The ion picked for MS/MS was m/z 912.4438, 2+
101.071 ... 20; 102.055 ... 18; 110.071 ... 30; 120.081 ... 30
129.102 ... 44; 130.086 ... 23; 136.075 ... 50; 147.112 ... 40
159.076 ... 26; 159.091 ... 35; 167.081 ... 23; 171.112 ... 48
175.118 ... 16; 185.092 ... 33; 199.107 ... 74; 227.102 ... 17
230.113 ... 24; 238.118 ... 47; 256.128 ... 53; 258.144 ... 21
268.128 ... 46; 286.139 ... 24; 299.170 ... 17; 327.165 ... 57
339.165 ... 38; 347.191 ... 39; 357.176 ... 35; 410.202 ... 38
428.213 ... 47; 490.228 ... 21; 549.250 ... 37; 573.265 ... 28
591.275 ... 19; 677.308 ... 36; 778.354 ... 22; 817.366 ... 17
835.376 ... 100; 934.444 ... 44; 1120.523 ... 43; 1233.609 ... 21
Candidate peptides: {"TPSAAYLWVGTGASDAEK": 0.99}
Molecular formula: C81H122N20O28 | Monoisotopic mass: 1822.8737 Da | Intensity explained: 91% | Bond coverage: 13 of 17 | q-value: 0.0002 | Protein match: Gelsolin (Gsn, Q68FP1) | Position in protein: 596-613 | Measured neutral mass: 1822.873 Da | Order not shown by the fragments: T1-P2, G12-A13, S14-D15, A16-E17
Labelled peaks: 102.06 [imm. E]; 129.10 [y_1-H2O]; 130.09 [y_1-NH3]; 136.08 [imm. Y]; 147.11 [y_1]; 159.08 [int. SA]; 159.09 [imm. W]; 167.08 [int. PS-H2O]; 171.11 [a_2]; 185.09 [int. PS]; 199.11 [b_2]; 230.11 [int. SAA]; 238.12 [int. PSA-H2O]; 256.13 [int. PSA]; 258.14 [a_3]; 268.13 [b_3-H2O]; 286.14 [b_3]; 327.17 [int. PSAA]; 339.17 [b_4-H2O]; 347.19 [y_3]; 357.18 [b_4]; 410.20 [b_5-H2O]; 428.21 [b_5]; 490.23 [int. PSAAY]; 549.25 [y_5]; 573.27 [b_6-H2O]; 591.28 [b_6]; 677.31 [y_7]; 778.35 [y_8]; 817.37 [y_9-H2O]; 835.38 [y_9]; 934.44 [y_10]; 1120.52 [y_11]; 1233.61 [y_12]

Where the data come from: Sample: Rattus norvegicus. Experimental condition: method: nanoLC-MS/MS, data-dependent acquisition, label-free. Enzymatic digestion was performed using trypsin.